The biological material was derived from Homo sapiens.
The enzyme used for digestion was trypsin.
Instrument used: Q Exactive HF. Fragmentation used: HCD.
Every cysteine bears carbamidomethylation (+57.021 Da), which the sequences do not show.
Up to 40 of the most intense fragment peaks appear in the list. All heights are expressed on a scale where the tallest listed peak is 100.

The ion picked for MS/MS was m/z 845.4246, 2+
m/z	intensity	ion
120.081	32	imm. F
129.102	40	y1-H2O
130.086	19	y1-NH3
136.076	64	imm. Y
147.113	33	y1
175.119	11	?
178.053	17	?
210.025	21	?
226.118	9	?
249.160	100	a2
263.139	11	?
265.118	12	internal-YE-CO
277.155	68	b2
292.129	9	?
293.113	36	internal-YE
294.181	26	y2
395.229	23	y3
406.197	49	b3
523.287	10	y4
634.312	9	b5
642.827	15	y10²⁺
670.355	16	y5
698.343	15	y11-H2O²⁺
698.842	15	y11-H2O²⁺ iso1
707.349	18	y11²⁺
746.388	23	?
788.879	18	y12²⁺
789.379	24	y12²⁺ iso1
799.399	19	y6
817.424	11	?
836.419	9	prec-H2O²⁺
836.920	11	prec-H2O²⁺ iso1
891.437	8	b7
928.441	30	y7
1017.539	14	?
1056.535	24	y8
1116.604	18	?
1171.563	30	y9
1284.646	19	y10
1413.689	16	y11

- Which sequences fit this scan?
  LYELDKEEFQTFK
Chance of being right: 0.99

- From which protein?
  NACHT, LRR and PYD domains-containing protein 5 (NLRP5, P59047), residues 69 to 81.

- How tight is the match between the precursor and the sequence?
  theoretical_mz=845.4222; error=+2.9 ppm.

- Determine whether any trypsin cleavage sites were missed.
  After K6; 1 in total.